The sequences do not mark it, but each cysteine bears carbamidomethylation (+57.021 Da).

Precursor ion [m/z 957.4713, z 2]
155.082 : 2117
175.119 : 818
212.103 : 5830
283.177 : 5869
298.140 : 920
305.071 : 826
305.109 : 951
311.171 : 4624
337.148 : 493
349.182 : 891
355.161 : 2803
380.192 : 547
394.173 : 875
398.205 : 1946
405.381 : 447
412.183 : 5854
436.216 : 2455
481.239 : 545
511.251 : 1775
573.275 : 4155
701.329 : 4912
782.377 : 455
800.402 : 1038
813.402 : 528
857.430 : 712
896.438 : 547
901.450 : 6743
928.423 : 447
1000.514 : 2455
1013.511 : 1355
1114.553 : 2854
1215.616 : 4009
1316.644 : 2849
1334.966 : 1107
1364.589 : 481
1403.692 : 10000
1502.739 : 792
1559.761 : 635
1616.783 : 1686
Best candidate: (+27.99)-TAPGGVSTTNVTVQHSSSR, fairly high
Mods: formylation on the N-terminus | Formula: C77H128N26O31 | Intensity explained: 85% | Bond coverage: 15 of 18 | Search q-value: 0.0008 | Order not fixed by the main ion series: T1-A2, T9-N10
Ion assignments:
155.082	internal-PG
175.119	y1
212.103	internal-PGG
298.140	b3
311.171	internal-PGGV
337.148	b4-H2O
349.182	y3
355.161	b4
394.173	b5-H2O
398.205	internal-PGGVS
412.183	b5
436.216	y4
511.251	b6
573.275	y5
701.329	y6
782.377	b9-H2O
800.402	y7
857.430	y17++
901.450	y8
1000.514	y9
1114.553	b12
1215.616	y11
1316.644	y12
1403.692	y13
1502.739	y14
1559.761	y15
1616.783	y16

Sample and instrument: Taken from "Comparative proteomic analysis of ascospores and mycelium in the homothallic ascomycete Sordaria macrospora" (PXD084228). Source species: Sordaria macrospora. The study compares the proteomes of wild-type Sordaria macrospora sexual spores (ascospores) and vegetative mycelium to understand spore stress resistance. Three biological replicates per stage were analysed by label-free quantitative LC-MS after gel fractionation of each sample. Sample conditions: genotype: wild type; medium: SWG medium. Proteins were subjected to digestion with trypsin. MS/MS on Q Exactive HF, fragmentation by HCD.